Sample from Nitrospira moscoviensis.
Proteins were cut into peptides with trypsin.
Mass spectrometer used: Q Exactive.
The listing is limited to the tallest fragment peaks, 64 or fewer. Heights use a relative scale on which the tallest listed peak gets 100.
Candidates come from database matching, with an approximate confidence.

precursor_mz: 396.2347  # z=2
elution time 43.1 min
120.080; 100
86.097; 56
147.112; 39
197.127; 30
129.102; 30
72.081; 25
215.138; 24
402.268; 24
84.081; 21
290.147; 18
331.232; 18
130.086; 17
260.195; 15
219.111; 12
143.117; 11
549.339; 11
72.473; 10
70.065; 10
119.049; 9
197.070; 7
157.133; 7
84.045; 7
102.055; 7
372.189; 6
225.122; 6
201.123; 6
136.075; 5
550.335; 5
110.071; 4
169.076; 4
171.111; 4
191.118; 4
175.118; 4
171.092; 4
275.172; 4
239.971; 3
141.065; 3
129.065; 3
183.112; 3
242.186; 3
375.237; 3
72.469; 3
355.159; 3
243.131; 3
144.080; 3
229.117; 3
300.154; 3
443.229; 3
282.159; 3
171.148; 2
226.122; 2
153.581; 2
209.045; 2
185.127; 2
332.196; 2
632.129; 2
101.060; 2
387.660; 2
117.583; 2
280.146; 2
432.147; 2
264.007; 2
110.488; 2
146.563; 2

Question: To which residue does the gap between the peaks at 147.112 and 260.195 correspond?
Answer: The spacing comes out at 113.083. That corresponds to leucine or isoleucine (L/I), residue mass 113.084.

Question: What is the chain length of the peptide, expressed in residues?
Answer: Length: 7 residues.

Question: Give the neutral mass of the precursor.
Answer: The calculation (m/z − 1.00728) × 2 returns 790.455 Da.

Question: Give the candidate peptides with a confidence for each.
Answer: ELFAAIK
Probability correct: 99%

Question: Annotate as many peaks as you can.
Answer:
84.045 immonium E-H2O
84.081 immonium K-NH3
86.097 immonium L/I
102.055 a1
120.080 immonium F
129.102 y1-H2O
130.086 y1-NH3
147.112 y1
157.133 internal-AI-CO
185.127 internal-AI
191.118 internal-FA-CO
215.138 a2
219.111 internal-FA
225.122 b2-H2O
242.186 y2-H2O
243.131 b2
260.195 y2
275.172 y5++
290.147 internal-FAA
331.232 y3
332.196 internal-LFA
372.189 b3-H2O
402.268 y4
443.229 b4-H2O
549.339 y5

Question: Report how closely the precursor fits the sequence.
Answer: The deviation from the calculated m/z of 396.2367 is -5.1 ppm.

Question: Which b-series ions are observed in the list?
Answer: b2.

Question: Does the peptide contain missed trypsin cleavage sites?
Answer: Zero missed sites.